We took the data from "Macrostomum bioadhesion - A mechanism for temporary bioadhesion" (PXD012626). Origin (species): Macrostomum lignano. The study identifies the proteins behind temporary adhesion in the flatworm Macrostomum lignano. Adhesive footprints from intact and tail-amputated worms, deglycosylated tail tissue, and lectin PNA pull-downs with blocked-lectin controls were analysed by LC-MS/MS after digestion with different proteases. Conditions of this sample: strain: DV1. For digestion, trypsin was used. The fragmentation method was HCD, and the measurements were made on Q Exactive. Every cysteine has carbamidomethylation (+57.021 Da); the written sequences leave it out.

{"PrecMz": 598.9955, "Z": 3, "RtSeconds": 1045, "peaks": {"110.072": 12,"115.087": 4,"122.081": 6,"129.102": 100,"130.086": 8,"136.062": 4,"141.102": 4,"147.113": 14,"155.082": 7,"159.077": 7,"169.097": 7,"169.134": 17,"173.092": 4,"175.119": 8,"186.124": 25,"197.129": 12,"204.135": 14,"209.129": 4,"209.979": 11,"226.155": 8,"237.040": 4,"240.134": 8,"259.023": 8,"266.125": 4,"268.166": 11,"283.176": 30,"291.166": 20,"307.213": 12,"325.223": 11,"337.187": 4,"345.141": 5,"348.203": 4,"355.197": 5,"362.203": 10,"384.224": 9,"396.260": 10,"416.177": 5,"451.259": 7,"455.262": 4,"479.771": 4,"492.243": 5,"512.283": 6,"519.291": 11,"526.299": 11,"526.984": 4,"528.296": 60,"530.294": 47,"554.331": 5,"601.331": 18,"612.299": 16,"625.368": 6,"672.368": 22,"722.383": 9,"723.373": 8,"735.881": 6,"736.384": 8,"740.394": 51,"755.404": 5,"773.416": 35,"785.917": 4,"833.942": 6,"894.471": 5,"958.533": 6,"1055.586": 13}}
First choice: KPVASAADPGKTAAPAASGK
Conf.: 0.99
PTMs: none | Calculated mass: 1793.9636 Da | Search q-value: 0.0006 | Observed mass: 1793.965 Da | Residues whose order the peaks leave open: S5-A6, P15-A16
Annotated peaks: y1-H2O = 129.102 | y1-NH3 = 130.086 | int(AP-CO) = 141.102 | y1 = 147.113 | int(PG) = 155.082 | int(AS) = 159.077 | int(AP) = 169.097 | int(PV-CO) = 169.134 | y4-NH3 2+ = 173.092 | y2-H2O = 186.124 | int(PV) = 197.129 | y2 = 204.135 | b2-NH3 = 209.129 | b2 = 226.155 | int(AAP) = 240.134 | int(PVA) = 268.166 | int(PGK) = 283.176 | y3 = 291.166 | b3-H2O = 307.213 | b3 = 325.223 | int(SAAD) = 345.141 | int(PVAS) = 355.197 | y4 = 362.203 | int(PGKT) = 384.224 | b4 = 396.260 | y10 2+ = 451.259 | int(PGKTA) = 455.262 | y11 2+ = 479.771 | y6-H2O = 512.283 | y12-H2O 2+ = 519.291 | int(PGKTAA) = 526.299 | y12 2+ = 528.296 | y6 = 530.294 | b6 = 554.331 | y7 = 601.331 | b7 = 625.368 | y8 = 672.368 | b8-H2O = 722.383 | b8-NH3 = 723.373 | y17 2+ = 735.881 | y17 2+ iso1 = 736.384 | b8 = 740.394 | y9-H2O = 755.404 | y9 = 773.416 | y19 2+ = 833.942 | b10 = 894.471 | y11 = 958.533 | y12 = 1055.586